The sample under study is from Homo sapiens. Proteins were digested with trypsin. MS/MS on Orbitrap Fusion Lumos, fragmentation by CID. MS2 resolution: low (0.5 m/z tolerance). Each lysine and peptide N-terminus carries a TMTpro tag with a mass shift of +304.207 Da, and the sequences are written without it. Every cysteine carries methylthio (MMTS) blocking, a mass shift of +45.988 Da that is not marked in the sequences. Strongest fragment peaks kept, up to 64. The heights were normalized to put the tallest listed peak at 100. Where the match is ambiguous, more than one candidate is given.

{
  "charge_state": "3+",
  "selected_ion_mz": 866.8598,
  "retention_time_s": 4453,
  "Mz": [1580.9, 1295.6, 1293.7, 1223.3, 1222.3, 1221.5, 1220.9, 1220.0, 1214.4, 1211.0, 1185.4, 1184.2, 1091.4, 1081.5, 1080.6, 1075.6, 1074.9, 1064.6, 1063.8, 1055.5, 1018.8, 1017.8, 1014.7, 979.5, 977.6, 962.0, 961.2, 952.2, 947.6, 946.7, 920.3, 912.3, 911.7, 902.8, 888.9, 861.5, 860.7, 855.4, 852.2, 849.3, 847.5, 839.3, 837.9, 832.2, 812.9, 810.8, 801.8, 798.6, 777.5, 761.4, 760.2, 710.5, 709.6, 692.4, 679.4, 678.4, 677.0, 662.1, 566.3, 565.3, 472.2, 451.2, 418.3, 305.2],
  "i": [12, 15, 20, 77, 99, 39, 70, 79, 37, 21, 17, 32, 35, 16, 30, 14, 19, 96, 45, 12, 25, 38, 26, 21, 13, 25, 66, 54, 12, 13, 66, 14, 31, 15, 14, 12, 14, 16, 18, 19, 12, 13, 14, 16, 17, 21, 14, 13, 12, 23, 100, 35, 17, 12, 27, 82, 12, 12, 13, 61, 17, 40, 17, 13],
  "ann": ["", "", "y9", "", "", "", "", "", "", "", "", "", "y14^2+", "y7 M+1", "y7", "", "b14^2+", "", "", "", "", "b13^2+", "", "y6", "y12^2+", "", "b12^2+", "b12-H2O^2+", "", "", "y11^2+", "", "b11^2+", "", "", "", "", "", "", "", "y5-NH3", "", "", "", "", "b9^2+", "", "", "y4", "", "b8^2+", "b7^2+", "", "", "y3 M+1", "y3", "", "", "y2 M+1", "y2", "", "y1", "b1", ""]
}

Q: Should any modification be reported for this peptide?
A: Negative.

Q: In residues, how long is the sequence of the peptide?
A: A total of 15 residues.

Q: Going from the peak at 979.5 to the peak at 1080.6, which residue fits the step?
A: Taking the difference yields 101.1, in agreement with threonine (T), residue mass 101.0.

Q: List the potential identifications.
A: INLDKLNVTDSVINK, high, 99%

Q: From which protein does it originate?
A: Serine/threonine-protein kinase RIO1 (RIOK1, Q9BRS2), residues 120 to 134.

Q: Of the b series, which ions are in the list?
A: b1, b7, b8, b9, b11, b12, b13 and b14.